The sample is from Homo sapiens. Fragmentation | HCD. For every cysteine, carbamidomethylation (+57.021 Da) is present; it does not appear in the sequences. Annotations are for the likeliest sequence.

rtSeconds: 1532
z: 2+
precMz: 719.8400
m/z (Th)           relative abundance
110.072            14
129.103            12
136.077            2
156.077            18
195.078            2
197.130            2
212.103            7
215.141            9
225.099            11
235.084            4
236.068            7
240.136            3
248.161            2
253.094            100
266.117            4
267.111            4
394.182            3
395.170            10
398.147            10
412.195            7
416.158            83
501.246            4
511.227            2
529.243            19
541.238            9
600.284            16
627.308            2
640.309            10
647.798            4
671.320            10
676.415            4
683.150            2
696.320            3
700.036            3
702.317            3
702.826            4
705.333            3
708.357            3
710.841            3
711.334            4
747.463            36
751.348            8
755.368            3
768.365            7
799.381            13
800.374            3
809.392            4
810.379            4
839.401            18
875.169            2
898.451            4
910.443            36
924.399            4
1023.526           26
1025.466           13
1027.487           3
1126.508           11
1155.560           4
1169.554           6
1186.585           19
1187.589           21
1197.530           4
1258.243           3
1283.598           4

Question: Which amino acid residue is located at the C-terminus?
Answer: Histidine, H.

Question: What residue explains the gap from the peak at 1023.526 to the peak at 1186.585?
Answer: The spacing comes out at 163.059. That corresponds to tyrosine (Y), residue mass 163.063.

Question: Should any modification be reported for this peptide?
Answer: Nope.

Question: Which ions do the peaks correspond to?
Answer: 110.072 = imm(H), 136.077 = imm(Y), 156.077 = y1, 225.099 = a2, 235.084 = b2-H2O, 253.094 = b2, 267.111 = y2-NH3, 394.182 = y3-H2O, 395.170 = y3-NH3, 398.147 = b3-H2O, 412.195 = y3, 416.158 = b3, 501.246 = a4, 511.227 = b4-H2O, 529.243 = b4, 541.238 = y4, 600.284 = b5, 640.309 = y5, 671.320 = b6, 710.841 = parent-H2O++, 711.334 = parent-NH3++, 751.348 = y6-NH3, 768.365 = y6, 799.381 = b7, 839.401 = y7, 898.451 = b8, 910.443 = y8, 1023.526 = y9, 1027.487 = b9, 1155.560 = b10, 1169.554 = y10-NH3, 1186.585 = y10, 1187.589 = y10 isotope, 1283.598 = b11

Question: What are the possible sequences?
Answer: DHYIAAQVEQQH
How sure: 99%

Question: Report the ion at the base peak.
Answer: It is b2 at m/z 253.094: the first 2 residues (DH), charge 1+.

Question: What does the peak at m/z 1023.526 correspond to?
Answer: m/z 1023.526 is due to y9, that is, the last 9 residues (IAAQVEQQH), charge 1+.

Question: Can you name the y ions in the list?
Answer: y1, y3, y4, y5, y6, y7, y8, y9 and y10.

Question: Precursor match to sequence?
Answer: Calc. m/z 719.8391, error +1.2 ppm.